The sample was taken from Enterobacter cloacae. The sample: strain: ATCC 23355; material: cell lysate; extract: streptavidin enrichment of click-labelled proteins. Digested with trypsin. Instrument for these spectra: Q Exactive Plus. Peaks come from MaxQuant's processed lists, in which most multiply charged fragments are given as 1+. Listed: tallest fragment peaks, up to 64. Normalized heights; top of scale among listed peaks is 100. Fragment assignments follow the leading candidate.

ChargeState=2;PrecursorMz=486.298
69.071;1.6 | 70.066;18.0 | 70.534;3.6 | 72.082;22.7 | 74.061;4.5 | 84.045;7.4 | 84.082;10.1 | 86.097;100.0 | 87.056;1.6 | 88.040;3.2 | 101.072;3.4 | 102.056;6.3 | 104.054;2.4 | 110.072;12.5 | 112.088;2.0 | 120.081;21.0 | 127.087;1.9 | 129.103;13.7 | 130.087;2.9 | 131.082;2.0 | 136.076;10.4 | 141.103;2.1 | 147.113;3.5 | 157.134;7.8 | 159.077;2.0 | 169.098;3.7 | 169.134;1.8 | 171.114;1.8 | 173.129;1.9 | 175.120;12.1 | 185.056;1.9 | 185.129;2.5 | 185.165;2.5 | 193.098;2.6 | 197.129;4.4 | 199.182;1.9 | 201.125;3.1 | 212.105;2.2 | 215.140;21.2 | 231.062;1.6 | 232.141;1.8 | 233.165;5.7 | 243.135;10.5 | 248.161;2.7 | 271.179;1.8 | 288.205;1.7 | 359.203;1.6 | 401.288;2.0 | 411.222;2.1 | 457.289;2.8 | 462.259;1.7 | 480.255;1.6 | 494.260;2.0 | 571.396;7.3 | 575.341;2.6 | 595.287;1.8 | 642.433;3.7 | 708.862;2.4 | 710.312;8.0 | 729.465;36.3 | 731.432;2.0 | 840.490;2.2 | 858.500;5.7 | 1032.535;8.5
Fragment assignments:
| m/z | ion |
|---|---|
| 84.045 | E-H2O immonium |
| 86.097 | L/I immonium |
| 102.056 | E immonium |
| 112.088 | R-NH3 immonium |
| 131.082 | internal SA-CO |
| 159.077 | internal SA |
| 171.114 | internal GL |
| 175.120 | y1 |
| 215.140 | a2 |
| 243.135 | b2 |
| 271.179 | y2-NH3 |
| 288.205 | y2 |
| 401.288 | y3 |
| 571.396 | y5 |
| 642.433 | y6 |
| 729.465 | y7 |
| 840.490 | y8-H2O |
Peptide call: LESAGLILR (high)
Share of listed intensity explained: 49%
Cleavages seen: 6 of 8
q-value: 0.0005
From protein: MarR family transcriptional regulator (HWQ14_01615, A0A7H8UCL3)
Organism: Enterobacter cloacae